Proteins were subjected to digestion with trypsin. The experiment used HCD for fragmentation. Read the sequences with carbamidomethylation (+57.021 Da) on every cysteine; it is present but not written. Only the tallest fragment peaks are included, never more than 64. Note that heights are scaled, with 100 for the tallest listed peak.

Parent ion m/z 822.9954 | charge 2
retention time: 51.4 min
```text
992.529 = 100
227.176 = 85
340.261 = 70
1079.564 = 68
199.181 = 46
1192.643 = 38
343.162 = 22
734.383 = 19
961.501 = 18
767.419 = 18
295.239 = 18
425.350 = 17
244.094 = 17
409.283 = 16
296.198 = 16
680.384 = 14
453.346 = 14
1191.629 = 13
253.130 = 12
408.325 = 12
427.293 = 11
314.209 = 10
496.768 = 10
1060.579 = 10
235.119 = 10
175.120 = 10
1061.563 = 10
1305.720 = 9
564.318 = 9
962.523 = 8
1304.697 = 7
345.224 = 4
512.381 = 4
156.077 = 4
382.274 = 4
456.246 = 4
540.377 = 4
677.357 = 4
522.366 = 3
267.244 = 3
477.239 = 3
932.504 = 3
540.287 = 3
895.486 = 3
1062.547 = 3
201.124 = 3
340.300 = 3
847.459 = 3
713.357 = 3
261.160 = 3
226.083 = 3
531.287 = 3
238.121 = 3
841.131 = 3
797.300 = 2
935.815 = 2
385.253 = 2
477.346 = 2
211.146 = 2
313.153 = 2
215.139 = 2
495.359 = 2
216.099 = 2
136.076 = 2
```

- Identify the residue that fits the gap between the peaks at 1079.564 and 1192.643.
  The residue mass of leucine or isoleucine (L/I) is 113.084, which matches the gap of 113.079.

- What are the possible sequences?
  1. LLLLLSPQSPTHGLR (0.99)

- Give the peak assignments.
  y1 (175.120); y3 (345.224); y6 (680.384); y7 (767.419); y8 (895.486); y9 (992.529); y9^2+ (496.768); y10 (1079.564); y10^2+ (540.287); y11 (1192.643); y12 (1305.720); b2 (227.176); b3 (340.261); b4 (453.346); a2 (199.181); a4 (425.350); internal-LS (201.124); internal-QS (216.099); internal-LLS-18 (296.198); internal-SPQ (313.153); internal-LLS (314.209); internal-LLLS (427.293)